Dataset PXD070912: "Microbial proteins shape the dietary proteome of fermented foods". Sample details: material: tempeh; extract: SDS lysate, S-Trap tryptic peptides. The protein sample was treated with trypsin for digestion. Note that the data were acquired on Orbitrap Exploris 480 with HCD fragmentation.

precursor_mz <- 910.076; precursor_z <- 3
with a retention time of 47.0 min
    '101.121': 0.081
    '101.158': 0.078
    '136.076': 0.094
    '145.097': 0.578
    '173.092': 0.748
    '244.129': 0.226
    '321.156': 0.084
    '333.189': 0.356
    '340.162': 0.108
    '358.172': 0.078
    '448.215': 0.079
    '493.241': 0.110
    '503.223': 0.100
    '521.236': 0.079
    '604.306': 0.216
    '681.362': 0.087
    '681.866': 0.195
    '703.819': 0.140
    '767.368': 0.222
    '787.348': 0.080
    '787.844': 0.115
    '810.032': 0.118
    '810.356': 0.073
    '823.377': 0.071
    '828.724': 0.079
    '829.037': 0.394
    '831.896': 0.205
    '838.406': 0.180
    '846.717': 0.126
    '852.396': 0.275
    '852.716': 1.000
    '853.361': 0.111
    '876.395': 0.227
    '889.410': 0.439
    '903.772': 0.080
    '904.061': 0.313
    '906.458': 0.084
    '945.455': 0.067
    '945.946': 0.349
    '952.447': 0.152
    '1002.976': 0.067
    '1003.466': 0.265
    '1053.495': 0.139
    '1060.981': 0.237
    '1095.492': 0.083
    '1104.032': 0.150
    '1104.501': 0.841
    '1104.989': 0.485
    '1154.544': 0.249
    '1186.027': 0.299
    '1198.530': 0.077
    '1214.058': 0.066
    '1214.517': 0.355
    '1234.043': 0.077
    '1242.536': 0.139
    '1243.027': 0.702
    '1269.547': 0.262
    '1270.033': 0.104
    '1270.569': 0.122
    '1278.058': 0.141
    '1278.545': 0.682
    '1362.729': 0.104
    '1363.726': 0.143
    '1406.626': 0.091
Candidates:
- TAAGGYSDDIN(+0.98)KQHDTTNAYGVDTGR - very likely
PTMs: deamidation on N11 | Formula: C112H170N34O46 | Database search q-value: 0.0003 | Precursor neutral mass: 2727.206 Da | Residues the ladder does not order: K12-Q13, H14-D15, G21-V22, T24-R26
Fragment annotation: 852.716 = y24+++ | 1104.501 = y20++ | 173.092 = b2 | 145.097 = a2 | 889.410 = y16++ | 829.037 = y23+++ | 333.189 = y3 | 945.946 = y17++ | 1186.027 = y21++ | 1003.466 = y18++ | 1154.544 = y11 | 1060.981 = y19++ | 876.395 = y25+++ | 244.129 = b3 | 767.368 = y7 | 604.306 = y6 | 831.896 = y15++ | 838.406 = y8 | 952.447 = y9 | 703.819 = y13++ | 1053.495 = y10 | 787.844 = b15++ | 493.241 = a6 | 340.162 = b5-H2O | 503.223 = b6-H2O | 136.076 = imm. Y | 1406.626 = y13 | 1095.492 = y20-H2O++ | 448.215 = y4 | 521.236 = b6 | 358.172 = b5 | 1234.043 = y23-H2O++ | 823.377 = y15-NH3++